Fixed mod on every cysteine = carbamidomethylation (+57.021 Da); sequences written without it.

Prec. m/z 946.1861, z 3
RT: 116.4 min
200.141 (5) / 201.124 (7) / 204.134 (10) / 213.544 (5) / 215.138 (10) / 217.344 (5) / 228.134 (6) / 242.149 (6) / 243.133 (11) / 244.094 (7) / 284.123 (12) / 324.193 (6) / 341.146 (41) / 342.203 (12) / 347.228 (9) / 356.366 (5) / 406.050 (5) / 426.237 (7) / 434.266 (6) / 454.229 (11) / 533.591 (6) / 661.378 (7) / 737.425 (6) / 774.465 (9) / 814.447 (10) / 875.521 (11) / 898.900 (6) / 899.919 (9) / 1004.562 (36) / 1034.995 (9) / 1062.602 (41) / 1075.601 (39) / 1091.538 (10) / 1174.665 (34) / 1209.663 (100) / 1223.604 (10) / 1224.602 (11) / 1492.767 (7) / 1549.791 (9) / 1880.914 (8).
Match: SLAILIHGDAAFPGEGIVAETLNLSSLK
Probability: 99%
Modified residues: none; Elemental formula: C128H210N32O40; Intensity explained: 75%; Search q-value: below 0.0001; Protein match: 2-oxoglutarate dehydrogenase E1 component (odhA, P23129); Protein positions: 355-382; Organism: Bacillus subtilis; Precursor neutral mass: 2835.536 Da
Peaks accounted for:
200.141 int(LN-CO)
201.124 b2+
215.138 int(TL)
228.134 int(LN)
244.094 int(GDA)
284.123 int(PGE)
341.146 int(PGEG)
347.228 y3+
434.266 y4+
454.229 int(PGEGI)
661.378 y6+
737.425 y14++
774.465 y7+
814.447 y16++
875.521 y8+
1004.562 y9+
1062.602 b11+
1075.601 y10+
1174.665 y11+
1209.663 b12+
1492.767 b15+
1549.791 b16+

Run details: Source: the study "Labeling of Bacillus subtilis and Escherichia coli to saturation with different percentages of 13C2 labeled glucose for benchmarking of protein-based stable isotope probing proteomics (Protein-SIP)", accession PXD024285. Organisms in this study: Escherichia coli and Bacillus subtilis subsp. subtilis 6051-HGW. Sample conditions: strain: ATCC 6051; material: cells; medium: Bacillus minimal medium with glucose; treatment: glucose-2-13C labeling; dose: 0% 13C2 glucose (natural abundance). Proteolysis was carried out with trypsin. Fragmentation by HCD; spectra measured on Q Exactive Plus.